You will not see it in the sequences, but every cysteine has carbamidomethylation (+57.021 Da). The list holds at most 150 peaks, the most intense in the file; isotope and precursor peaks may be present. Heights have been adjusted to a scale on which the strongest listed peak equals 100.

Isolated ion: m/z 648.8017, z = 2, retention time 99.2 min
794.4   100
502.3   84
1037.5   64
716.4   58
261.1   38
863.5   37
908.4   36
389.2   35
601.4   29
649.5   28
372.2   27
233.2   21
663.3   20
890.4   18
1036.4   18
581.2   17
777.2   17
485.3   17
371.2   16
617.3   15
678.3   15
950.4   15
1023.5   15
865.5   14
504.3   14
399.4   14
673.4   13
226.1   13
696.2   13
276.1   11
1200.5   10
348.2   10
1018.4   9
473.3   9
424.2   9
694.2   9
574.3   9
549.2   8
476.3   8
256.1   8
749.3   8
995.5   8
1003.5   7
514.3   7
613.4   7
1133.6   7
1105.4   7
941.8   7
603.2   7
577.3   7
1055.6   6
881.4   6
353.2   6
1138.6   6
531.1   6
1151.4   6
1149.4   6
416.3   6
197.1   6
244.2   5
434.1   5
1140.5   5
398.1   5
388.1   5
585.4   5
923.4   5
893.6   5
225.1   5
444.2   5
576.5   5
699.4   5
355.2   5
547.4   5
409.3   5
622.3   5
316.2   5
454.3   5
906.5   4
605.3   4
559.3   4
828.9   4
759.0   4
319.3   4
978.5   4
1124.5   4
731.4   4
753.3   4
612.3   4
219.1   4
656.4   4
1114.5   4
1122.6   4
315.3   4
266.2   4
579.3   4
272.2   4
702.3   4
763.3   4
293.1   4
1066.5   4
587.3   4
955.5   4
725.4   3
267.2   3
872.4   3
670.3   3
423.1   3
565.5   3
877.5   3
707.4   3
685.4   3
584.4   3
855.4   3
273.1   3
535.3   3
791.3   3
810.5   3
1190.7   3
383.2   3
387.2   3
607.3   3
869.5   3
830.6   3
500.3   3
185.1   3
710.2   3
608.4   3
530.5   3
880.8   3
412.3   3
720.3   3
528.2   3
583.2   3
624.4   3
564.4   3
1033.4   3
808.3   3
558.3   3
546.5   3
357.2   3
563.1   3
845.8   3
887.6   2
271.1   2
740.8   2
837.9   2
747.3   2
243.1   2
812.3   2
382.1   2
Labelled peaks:
m/z 261.1: y2
m/z 389.2: y3
m/z 502.3: y4
m/z 601.4: y5
m/z 716.4: y6
m/z 863.5: y7
m/z 1023.5: y8
m/z 1138.6: y9
m/z 434.1: b4
m/z 581.2: b5
m/z 696.2: b6
m/z 908.4: b8
m/z 1036.4: b9
m/z 243.1: y2-H2O
m/z 371.2: y3-H2O
m/z 372.2: y3-NH3
m/z 485.3: y4-NH3
m/z 256.1: b3-H2O
m/z 678.3: b6-H2O
m/z 777.2: b7-H2O
m/z 890.4: b8-H2O
m/z 1018.4: b9-H2O
Rank 1: GTDCFDVLQNK (99%)
Mods: only the fixed ones | Elemental formula: C54H85N15O20S | Calculated monoisotopic mass: 1295.5816 Da | Share of listed intensity explained: 38% | Neutral mass: 1295.589 Da | Order taken from the database: G1-T2, N10-K11

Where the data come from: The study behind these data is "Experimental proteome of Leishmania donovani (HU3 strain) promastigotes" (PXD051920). The material is from Leishmania donovani. Sample details: strain: HU3; material: promastigote cells; time: mid-logarithmic growth phase; medium: RPMI with 10% fetal bovine serum and hemin. Proteolysis was carried out with trypsin. The instrument in this experiment was LTQ Orbitrap Velos. Expect fragment mass errors of up to 0.5 m/z.